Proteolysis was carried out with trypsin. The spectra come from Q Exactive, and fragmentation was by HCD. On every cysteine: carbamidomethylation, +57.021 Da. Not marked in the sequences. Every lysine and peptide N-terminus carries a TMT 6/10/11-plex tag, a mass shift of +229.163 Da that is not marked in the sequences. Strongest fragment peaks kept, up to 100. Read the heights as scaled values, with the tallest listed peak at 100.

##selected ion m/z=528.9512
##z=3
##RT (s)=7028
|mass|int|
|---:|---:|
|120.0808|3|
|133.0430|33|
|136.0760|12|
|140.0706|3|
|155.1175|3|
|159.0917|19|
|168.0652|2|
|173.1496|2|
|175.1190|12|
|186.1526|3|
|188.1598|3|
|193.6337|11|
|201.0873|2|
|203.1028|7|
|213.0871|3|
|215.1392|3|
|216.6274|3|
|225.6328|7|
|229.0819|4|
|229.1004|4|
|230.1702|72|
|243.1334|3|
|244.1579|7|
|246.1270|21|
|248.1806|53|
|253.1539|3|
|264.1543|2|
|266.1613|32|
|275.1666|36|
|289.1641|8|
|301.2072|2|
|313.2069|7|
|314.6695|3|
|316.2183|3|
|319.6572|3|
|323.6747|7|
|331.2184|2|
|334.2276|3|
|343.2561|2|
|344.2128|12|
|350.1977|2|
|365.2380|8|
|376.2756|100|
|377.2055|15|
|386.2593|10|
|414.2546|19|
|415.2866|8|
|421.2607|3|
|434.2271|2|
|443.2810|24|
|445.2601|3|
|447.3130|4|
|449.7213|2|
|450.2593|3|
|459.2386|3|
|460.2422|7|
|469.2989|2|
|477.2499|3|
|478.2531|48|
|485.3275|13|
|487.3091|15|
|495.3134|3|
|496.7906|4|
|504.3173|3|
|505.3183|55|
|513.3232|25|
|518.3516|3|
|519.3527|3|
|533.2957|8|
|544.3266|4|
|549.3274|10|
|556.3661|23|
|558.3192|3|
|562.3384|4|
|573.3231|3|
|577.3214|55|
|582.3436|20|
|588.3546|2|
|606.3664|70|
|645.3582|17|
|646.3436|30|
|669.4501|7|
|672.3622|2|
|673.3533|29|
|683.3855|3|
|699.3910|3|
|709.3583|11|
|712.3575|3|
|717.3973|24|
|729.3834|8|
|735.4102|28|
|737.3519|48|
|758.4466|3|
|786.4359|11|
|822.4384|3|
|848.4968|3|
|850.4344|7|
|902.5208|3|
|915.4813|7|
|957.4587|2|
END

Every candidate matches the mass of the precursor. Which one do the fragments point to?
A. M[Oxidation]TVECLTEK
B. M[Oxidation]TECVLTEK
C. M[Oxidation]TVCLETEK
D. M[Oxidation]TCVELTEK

Answer: C, M[Oxidation]TVCLETEK. The b and y ions that match come to 6 for A, 5 for B, 10 for C and 7 for D.

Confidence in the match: 0.99
Fragment annotation: y1 at 376.2756, y2 at 505.3183, y3 at 606.3664, y4 at 735.4102, y5 at 848.4968, b1 at 377.2055, b2 at 478.2531, b3 at 577.3214, b4 at 737.3519, b5 at 850.4344, y2-H2O at 487.3091, y2-H2O²⁺ at 244.1579, y3-H2O at 588.3546, y4-H2O at 717.3973, b2-CH4SO at 414.2546, b2-H2O at 460.2422, b3-CH4SO at 513.3232, b4-CH4SO at 673.3533, b5-CH4SO at 786.4359, b6-CH4SO at 915.4813, a2 at 450.2593, a3 at 549.3274, a4 at 709.3583, a5 at 822.4384, C(cam) immonium at 133.0430, cleaved tag at 230.1702